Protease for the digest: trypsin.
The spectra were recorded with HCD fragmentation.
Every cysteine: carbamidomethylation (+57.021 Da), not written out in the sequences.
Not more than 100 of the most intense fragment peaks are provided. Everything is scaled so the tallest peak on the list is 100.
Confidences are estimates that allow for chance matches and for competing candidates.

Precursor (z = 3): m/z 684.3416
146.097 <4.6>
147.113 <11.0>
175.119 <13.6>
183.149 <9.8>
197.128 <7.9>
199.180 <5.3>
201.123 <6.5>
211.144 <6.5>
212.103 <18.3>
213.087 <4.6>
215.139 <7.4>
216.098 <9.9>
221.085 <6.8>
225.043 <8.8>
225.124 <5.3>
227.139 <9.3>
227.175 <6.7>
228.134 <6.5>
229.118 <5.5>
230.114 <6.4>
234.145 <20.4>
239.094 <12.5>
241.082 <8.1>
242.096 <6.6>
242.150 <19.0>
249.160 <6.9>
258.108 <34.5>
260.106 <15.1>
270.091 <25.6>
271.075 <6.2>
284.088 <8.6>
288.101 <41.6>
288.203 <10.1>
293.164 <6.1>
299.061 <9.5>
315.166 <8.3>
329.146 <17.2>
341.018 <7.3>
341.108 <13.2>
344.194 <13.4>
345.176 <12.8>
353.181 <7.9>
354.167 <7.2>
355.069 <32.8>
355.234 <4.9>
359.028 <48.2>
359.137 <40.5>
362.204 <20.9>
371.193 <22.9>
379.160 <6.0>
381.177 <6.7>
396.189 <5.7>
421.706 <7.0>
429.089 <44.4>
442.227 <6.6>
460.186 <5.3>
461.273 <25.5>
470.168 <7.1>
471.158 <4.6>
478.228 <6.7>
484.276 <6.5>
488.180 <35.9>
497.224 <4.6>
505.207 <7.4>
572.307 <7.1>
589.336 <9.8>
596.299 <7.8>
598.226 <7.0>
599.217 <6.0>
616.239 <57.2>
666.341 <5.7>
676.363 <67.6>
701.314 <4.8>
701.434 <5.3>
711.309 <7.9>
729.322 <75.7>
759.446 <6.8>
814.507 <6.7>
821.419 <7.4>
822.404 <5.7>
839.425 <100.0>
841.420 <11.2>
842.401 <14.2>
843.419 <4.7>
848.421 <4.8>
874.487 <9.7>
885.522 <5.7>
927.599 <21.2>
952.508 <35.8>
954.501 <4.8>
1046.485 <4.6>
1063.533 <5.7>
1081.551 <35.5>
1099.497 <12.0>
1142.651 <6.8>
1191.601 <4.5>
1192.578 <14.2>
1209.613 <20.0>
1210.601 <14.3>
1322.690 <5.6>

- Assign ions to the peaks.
  839.425  y7
729.322  b6
676.363  y6
616.239  b5
288.101  b2
359.137  b3
488.180  b4
952.508  y8
1081.551  y9
258.108  int EQ
270.091  b2-H2O
461.273  y4
371.193  int EQI
362.204  y3
234.145  y2
1209.613  y10
242.150  int QI
329.146  int AEQ
260.106  a2
842.401  b7
1192.578  y10-NH3
344.194  y3-H2O
345.176  y3-NH3
1099.497  b9
147.113  y1
216.098  int SQ
589.336  y5
315.166  int SQV
711.309  b6-H2O
353.181  int EQI-H2O
596.299  y10-H2O++
821.419  y7-H2O
572.307  y5-NH3
470.168  b4-H2O
598.226  b5-H2O
478.228  int YSQV
227.175  int II
442.227  int AEQI
484.276  int EQII
228.134  int QV
230.114  int EQ-CO
271.075  b2-NH3
379.160  int YSQ
599.217  b5-NH3
1063.533  y9-H2O
822.404  y7-NH3
1322.690  y11
199.180  int II-CO
460.186  a4
355.234  int QII
471.158  b4-NH3
1191.601  y10-H2O

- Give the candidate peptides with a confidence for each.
  (+26)-NM(ox)AEQIIQEIYSQVQSK (85%); else another sequence or form (15%)

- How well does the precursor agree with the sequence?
  Expected m/z 684.3420; deviation -0.6 ppm.

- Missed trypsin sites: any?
  No missed sites.

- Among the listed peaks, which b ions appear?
  b2, b3, b4, b5, b6, b7 and b9.